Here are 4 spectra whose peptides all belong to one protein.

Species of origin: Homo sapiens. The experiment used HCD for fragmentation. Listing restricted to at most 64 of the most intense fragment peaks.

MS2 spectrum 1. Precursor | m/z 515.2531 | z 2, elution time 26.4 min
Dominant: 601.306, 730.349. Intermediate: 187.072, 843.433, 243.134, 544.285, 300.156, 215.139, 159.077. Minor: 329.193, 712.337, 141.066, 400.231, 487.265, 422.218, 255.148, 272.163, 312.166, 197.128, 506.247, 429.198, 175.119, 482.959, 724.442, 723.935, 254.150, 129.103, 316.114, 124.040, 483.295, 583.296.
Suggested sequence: GELEGGSAGPR
Probability: 0.99
Peak assignments: 175.12 = y1; 329.19 = y3; 400.23 = y4; 487.27 = y5; 544.29 = y6; 601.31 = y7; 730.35 = y8; 843.43 = y9; 422.22 = y9^2; 187.07 = b2; 300.16 = b3; 429.20 = b4; 255.15 = y2-NH3; 312.17 = y3-NH3; 583.30 = y7-H2O; 712.34 = y8-H2O; 159.08 = a2; 272.16 = a3; 506.25 = parent-H2O^2; 215.14 = EL-CO internal; 243.13 = EL internal

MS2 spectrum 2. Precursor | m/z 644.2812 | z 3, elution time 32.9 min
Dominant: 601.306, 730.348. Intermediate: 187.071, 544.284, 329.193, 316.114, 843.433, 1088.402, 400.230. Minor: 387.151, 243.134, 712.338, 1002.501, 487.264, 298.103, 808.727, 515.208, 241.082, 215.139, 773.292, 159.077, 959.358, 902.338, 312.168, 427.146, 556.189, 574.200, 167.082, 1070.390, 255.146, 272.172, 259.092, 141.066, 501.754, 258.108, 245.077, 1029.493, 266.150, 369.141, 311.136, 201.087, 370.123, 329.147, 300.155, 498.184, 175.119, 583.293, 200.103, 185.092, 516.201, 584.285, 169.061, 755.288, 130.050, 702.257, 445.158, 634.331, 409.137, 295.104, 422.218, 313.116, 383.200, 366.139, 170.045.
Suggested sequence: ADEAQEEEGELEGGSAGPR
Probability: 0.99
Peak assignments: 175.12 = y1; 272.17 = y2; 329.19 = y3; 400.23 = y4; 487.26 = y5; 544.28 = y6; 601.31 = y7; 730.35 = y8; 843.43 = y9; 422.22 = y9^2; 1029.49 = y11; 187.07 = b2; 316.11 = b3; 387.15 = b4; 515.21 = b5; 773.29 = b7; 902.34 = b8; 959.36 = b9; 1088.40 = b10; 255.15 = y2-NH3; 312.17 = y3-NH3; 383.20 = y4-NH3; 583.29 = y7-H2O; 584.29 = y7-NH3; 712.34 = y8-H2O; 169.06 = b2-H2O; 298.10 = b3-H2O; 369.14 = b4-H2O; 498.18 = b5-NH3; 755.29 = b7-H2O; 1070.39 = b10-H2O; 159.08 = a2; 200.10 = AQ internal; 201.09 = EA internal; 215.14 = EL-CO internal; 241.08 = EE-H2O internal; 243.13 = EL internal; 245.08 = DE internal; 258.11 = QE internal; 259.09 = EE internal; 300.16 = GEL internal; 311.14 = EAQ-H2O internal; 329.15 = EAQ internal; 445.16 = EEEG internal

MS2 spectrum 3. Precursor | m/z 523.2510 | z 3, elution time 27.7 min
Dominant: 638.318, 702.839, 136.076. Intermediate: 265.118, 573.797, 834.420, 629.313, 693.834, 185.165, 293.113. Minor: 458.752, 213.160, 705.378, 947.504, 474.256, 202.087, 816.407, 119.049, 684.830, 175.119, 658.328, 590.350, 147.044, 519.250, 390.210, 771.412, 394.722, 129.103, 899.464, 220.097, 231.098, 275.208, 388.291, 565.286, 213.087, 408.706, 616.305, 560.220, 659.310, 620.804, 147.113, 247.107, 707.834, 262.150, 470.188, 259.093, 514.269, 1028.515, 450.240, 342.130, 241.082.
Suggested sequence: YEETEQLREQSR
Probability: 0.99
Peak assignments: 175.12 = y1; 262.15 = y2; 390.21 = y3; 519.25 = y4; 394.72 = y6^2; 458.75 = y7^2; 573.80 = y9^2; 638.32 = y10^2; 702.84 = y11^2; 293.11 = b2; 658.33 = y5-NH3; 771.41 = y6-NH3; 899.46 = y7-NH3; 450.24 = y7-NH3^2; 1028.52 = y8-NH3; 514.27 = y8-H2O^2; 565.29 = y9-NH3^2; 629.31 = y10-H2O^2; 693.83 = y11-H2O^2; 265.12 = a2; 213.09 = ET-H2O internal; 231.10 = ET internal; 241.08 = EE-H2O internal; 259.09 = EE internal; 136.08 = imm(Y)

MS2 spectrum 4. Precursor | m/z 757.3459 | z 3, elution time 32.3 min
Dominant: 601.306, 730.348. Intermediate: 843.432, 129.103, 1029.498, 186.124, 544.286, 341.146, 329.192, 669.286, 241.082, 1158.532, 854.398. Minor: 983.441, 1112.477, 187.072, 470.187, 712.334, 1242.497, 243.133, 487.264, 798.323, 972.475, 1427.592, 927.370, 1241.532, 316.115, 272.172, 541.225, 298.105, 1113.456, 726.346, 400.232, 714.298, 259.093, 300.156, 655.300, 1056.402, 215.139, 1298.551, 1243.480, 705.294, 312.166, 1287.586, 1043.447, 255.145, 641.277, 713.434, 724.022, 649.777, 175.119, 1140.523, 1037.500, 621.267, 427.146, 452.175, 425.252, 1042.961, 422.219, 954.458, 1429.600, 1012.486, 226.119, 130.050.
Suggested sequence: GKPGADEAQEEEGELEGGSAGPR
Probability: 0.98
Peak assignments: 175.12 = y1; 272.17 = y2; 329.19 = y3; 400.23 = y4; 487.26 = y5; 544.29 = y6; 601.31 = y7; 730.35 = y8; 843.43 = y9; 422.22 = y9^2; 972.48 = y10; 1029.50 = y11; 1158.53 = y12; 1287.59 = y13; 1042.96 = y21^2; 186.12 = b2; 655.30 = b7; 726.35 = b8; 854.40 = b9; 983.44 = b10; 1112.48 = b11; 1241.53 = b12; 621.27 = b12^2; 1298.55 = b13; 649.78 = b13^2; 1427.59 = b14; 714.30 = b14^2; 255.15 = y2-NH3; 312.17 = y3-NH3; 712.33 = y8-H2O; 954.46 = y10-H2O; 1140.52 = y12-H2O; 705.29 = b14-H2O^2; 187.07 = AD internal; 215.14 = EL-CO internal; 226.12 = PGA internal; 241.08 = EE-H2O internal; 243.13 = EL internal; 259.09 = EE internal; 298.11 = ADE-H2O internal; 300.16 = GEL internal; 316.12 = ADE internal; 341.15 = PGAD internal; 470.19 = PGADE internal; 541.23 = PGADEA internal

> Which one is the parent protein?
EF-hand calcium-binding domain-containing protein 4A (CRACR2B, Q8N4Y2).

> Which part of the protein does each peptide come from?
GKPGADEAQEEEGELEGGSAGPR (5-27), ADEAQEEEGELEGGSAGPR (9-27), GELEGGSAGPR (17-27), YEETEQLREQSR (215-226).

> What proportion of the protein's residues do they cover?
35 of 399 residues; coverage 9%.